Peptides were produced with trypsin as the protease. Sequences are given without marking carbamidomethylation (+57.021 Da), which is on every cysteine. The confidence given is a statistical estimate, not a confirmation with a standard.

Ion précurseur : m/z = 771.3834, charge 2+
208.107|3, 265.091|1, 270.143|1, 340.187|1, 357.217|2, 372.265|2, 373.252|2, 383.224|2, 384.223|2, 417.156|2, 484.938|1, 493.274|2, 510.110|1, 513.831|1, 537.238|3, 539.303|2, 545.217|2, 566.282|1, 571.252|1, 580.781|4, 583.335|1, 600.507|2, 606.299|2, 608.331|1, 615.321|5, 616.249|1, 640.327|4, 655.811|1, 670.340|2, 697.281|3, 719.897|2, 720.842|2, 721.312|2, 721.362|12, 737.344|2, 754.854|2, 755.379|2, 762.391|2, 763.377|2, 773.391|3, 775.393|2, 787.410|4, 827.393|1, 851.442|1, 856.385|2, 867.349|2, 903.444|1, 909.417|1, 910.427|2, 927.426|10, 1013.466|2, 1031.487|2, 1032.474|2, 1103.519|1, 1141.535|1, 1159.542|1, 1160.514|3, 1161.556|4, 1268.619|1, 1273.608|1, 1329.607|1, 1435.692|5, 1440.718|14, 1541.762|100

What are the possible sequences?
TPALQEDTAPLEEK, probability 0.99

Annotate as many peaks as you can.
270.143 -> b3 | 383.224 -> b4 | 493.274 -> b5-18 | 615.321 -> y5 | 640.327 -> b6 | 737.344 -> b7-18 | 762.391 -> precursor-18^2 | 787.410 -> y7 | 856.385 -> b8 | 909.417 -> b9-18 | 910.427 -> b9-17 | 927.426 -> b9 | 1013.466 -> y9-18 | 1031.487 -> y9 | 1141.535 -> y10-18 | 1159.542 -> y10 | 1440.718 -> y13 | 1541.762 -> precursor